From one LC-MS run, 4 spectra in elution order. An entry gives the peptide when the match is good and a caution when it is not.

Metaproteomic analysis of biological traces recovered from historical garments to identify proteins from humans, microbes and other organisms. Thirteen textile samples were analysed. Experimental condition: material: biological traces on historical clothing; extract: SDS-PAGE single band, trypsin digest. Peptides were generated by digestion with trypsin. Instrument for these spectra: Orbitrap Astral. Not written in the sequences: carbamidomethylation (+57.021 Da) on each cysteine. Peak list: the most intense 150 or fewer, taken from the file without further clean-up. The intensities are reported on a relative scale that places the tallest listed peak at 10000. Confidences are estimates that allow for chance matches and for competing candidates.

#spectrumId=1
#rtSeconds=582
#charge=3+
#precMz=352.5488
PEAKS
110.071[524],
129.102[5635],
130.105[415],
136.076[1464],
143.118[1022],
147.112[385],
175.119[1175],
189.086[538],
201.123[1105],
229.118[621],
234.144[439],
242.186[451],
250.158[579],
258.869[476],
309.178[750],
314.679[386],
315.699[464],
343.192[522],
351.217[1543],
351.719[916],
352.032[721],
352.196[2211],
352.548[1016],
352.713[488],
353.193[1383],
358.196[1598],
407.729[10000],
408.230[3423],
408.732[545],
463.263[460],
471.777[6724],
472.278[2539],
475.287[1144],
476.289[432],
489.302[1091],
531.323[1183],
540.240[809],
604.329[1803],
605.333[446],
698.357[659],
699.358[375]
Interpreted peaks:
175.119,y1
250.158,y4^2+
314.679,y5^2+
358.196,y6^2+
407.729,y7^2+
471.777,y8^2+
242.186,b2
698.357,y6-17
463.263,y8-17^2+
352.548,p^3+
408.230,y7^2+ iso1
408.732,y7^2+ iso2
472.278,y8^2+ iso1
699.358,y6-17 iso1
Plausible peptides:
1. LKVSERPAR, near certain, 98%

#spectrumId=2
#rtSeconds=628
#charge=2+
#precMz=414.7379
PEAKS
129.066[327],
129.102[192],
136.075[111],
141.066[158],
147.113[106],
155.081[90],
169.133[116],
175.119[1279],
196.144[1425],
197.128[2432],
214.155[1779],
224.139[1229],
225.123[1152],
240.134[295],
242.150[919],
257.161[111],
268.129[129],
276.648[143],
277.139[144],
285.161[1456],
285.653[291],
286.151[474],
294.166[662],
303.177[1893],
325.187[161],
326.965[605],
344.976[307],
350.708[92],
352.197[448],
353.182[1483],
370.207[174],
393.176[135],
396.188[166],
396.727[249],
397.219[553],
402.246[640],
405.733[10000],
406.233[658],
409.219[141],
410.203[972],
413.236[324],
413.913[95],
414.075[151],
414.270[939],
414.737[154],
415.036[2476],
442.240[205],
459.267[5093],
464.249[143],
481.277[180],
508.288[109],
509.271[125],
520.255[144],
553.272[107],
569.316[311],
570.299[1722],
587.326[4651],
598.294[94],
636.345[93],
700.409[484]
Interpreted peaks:
175.119,y1
303.177,y2
402.246,y3
459.267,y4
587.326,y5
294.166,y5^2+
700.409,y6
350.708,y6^2+
242.150,b2
370.207,b3
286.151,y2-17
442.240,y4-17
570.299,y5-17
285.653,y5-17^2+
224.139,b2-18
225.123,b2-17
352.197,b3-18
353.182,b3-17
409.219,b4-18
410.203,b4-17
508.288,b5-18
509.271,b5-17
636.345,b6-18
214.155,a2
405.733,p-18^2+
414.737,p^2+
406.233,p-18^2+ iso1
Plausible peptides:
1. QLQGVQR, very likely, 95%

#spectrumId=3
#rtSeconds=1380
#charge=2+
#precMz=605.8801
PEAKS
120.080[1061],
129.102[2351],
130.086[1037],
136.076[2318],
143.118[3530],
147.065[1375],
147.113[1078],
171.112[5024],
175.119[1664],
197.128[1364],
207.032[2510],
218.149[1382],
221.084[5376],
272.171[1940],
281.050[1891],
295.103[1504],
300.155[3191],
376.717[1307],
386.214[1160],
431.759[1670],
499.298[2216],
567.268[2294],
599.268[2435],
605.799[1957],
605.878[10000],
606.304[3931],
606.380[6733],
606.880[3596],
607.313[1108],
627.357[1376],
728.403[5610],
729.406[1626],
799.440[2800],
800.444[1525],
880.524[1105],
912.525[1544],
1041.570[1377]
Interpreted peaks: no ion series assigned
Plausible peptides: no peptide assigned

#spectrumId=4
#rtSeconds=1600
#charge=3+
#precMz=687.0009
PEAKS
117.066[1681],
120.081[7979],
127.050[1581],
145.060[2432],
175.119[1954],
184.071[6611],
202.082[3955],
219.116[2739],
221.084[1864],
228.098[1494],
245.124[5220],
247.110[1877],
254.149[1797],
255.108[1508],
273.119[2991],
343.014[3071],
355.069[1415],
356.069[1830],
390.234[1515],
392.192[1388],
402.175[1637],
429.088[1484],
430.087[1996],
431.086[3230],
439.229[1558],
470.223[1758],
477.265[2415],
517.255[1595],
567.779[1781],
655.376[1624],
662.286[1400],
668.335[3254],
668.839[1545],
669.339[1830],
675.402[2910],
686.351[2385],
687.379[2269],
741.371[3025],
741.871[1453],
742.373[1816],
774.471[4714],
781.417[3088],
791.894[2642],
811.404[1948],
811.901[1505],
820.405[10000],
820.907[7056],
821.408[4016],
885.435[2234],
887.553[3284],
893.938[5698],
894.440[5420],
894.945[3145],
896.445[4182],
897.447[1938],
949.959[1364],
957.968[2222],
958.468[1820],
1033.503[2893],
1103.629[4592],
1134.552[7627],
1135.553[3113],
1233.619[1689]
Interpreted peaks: no ion series assigned
Plausible peptides: none found